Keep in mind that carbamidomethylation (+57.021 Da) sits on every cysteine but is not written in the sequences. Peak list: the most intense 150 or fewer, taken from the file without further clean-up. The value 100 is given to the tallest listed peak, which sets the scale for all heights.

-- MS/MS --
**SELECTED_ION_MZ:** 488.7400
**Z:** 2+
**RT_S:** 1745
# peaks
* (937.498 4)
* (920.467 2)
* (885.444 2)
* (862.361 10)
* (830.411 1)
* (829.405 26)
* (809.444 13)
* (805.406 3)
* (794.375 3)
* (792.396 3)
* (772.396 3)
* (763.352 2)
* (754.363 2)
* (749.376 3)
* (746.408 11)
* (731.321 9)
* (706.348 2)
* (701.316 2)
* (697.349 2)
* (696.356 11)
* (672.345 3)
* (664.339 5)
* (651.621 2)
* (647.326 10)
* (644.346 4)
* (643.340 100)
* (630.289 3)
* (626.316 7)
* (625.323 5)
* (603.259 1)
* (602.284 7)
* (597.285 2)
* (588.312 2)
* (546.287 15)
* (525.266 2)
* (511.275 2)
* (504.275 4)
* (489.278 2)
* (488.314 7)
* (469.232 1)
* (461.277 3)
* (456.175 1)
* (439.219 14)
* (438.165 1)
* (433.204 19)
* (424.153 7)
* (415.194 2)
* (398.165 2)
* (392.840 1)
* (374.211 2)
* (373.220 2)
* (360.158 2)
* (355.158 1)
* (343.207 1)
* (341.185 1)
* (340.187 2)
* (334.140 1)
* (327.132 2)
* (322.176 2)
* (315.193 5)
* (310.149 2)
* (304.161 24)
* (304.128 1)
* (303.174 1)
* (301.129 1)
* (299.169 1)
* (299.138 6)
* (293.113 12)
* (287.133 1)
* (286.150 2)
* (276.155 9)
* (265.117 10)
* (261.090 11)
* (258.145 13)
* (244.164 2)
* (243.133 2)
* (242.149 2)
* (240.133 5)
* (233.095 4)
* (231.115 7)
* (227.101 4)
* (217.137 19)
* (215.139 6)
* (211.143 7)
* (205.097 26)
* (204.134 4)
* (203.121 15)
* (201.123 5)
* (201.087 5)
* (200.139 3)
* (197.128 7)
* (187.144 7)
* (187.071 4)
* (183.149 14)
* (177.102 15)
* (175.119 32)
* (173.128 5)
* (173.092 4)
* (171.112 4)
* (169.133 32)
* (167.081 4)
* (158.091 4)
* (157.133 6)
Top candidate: FGEPIEER
Confidence in the match: 99%
PTMs: none | Molecular formula: C43H65N11O15 | Monoisotopic mass: 975.4662 Da | Precursor mass error: -0.7 ppm | Explained intensity: 45% | Cleavages seen: 7 of 7 | Order not fixed by the main ion series: none
Peak labels: 158.091 (y1-17), 175.119 (y1), 177.102 (a2), 183.149 (internal PI-28), 187.071 (internal GE), 205.097 (b2), 211.143 (internal PI), 215.139 (internal IE-28), 227.101 (internal EP), 243.133 (internal IE), 286.150 (y2-18), 287.133 (y2-17), 304.161 (y2), 322.176 (y5^2), 334.140 (b3), 340.187 (internal EPI), 415.194 (y3-18), 433.204 (y3), 469.232 (internal EPIE), 546.287 (y4), 626.316 (y5-17), 643.340 (y5), 644.346 (y5 13C), 829.405 (y7), 830.411 (y7 13C)

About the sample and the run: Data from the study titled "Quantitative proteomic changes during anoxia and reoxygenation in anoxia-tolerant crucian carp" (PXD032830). Protease for the digest: trypsin. Measured on Q Exactive.